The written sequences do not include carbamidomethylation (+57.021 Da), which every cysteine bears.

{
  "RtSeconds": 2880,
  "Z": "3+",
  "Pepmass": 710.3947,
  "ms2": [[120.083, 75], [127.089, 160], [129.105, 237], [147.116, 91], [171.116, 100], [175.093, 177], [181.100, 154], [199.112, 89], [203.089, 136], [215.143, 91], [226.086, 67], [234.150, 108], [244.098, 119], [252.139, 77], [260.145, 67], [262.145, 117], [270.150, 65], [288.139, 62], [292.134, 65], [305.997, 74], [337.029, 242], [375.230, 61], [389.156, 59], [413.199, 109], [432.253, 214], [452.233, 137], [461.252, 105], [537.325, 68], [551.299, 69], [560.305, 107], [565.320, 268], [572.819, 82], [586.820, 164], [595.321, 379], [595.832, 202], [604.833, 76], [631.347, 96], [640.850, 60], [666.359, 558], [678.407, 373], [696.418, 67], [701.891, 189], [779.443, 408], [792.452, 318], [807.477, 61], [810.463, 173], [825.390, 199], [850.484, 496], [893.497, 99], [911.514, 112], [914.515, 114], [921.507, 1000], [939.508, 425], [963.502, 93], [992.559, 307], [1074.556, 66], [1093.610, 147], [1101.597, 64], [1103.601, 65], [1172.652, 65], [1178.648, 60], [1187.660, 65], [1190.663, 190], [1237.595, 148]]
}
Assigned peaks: y1 +K = 147.116; y2 +D = 262.145; y3 +L = 375.230; y4 +G = 432.253; y5 +Y = 595.321; y6 +A = 666.359; y7 +L = 779.443; y8 +A = 850.484; y10 +AA = 992.559; y11 +T = 1093.610; y12 +P = 1190.663; y12++ = 595.832; y1-H2O = 129.105; y12-H2O = 1172.652; internal GL = 171.116; internal PT-H2O = 181.100; internal PT = 199.112; internal NE-H2O = 226.086; internal NE = 244.098; internal PTA-H2O = 252.139; internal PTA = 270.150; internal AYG = 292.134
Possible peptides:
1. NVLRVINEPTAAALAYGLDK selected as M+1 60%
2. N[+0.9840]VLRVINEPTAAALAYGLDK 15%
3. NVLRVIN[+0.9840]EPTAAALAYGLDK 15%
Species: Homo sapiens
Precursor neutral mass: 2128.162 Da (M+1 peak)

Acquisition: The sample derives from Homo sapiens. Fragmentation mode: HCD.